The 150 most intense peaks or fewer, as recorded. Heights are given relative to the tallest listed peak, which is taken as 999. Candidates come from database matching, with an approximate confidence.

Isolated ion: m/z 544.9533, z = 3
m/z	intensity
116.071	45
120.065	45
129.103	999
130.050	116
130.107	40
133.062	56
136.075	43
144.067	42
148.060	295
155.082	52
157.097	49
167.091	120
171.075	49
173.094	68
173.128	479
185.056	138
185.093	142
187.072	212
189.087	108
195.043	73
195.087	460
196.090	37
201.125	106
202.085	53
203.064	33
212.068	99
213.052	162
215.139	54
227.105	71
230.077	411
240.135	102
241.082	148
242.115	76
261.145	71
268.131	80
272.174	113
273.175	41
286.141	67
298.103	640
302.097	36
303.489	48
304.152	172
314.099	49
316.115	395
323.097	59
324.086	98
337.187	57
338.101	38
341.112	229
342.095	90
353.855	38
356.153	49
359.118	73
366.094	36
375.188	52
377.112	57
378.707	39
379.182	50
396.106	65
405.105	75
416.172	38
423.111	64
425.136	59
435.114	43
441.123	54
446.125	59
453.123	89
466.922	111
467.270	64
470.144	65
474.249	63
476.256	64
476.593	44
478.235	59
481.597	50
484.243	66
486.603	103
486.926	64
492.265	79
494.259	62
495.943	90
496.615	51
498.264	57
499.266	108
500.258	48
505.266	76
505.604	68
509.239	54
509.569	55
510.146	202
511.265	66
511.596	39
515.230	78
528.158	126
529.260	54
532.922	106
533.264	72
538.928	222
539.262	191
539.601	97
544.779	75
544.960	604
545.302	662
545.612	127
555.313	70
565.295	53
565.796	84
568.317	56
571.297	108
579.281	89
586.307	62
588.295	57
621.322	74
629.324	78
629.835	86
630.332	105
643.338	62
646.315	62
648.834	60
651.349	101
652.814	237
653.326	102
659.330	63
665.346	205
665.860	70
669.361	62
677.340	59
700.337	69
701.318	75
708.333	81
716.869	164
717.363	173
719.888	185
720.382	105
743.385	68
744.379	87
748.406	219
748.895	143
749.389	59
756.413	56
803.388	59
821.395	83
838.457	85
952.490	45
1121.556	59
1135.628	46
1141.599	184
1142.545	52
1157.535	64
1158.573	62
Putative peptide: HGPSLPQERKQAPST (99%)
PTMs: none
Elemental formula: C69H113N23O23
Precursor error: +0.1 ppm
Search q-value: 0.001
From protein: Capping protein-inhibiting regulator of actin dynamics (CRACD, Q6ZU35)
Measured neutral mass: 1631.838 Da
Residues the ladder does not order: P3-L5, P6-Q7, E8-K10, P13-S14
Marked peaks: b2 at 195.087, y14²⁺ at 748.406, b12²⁺ at 665.346, y13²⁺ at 719.888, y10 at 1141.599, b7 at 717.363, y3 at 304.152, b14-NH3²⁺ at 748.895, a2 at 167.091, y10²⁺ at 571.297, y2-H2O at 189.087, y14³⁺ at 499.266, b11²⁺ iso1 at 630.332, b11²⁺ at 629.835, b10²⁺ at 565.796, b5 at 492.265, internal GPS at 242.115, b11-NH3²⁺ at 621.322, b7-NH3 at 700.337, y3-H2O at 286.141, internal PQER at 511.265, b5-H2O at 474.249, y4 at 375.188, y1 at 120.065, b2 iso1 at 196.090

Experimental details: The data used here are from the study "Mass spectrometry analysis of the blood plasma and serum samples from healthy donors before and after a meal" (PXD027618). The sample was sourced from Homo sapiens. Sample details: material: blood serum; clinical group: healthy; extract: endogenous peptides (below 10 kDa ultrafiltrate, C18 desalted). No protease digestion was performed before the peptides were measured. Tandem mass spectra were obtained on Q Exactive HF.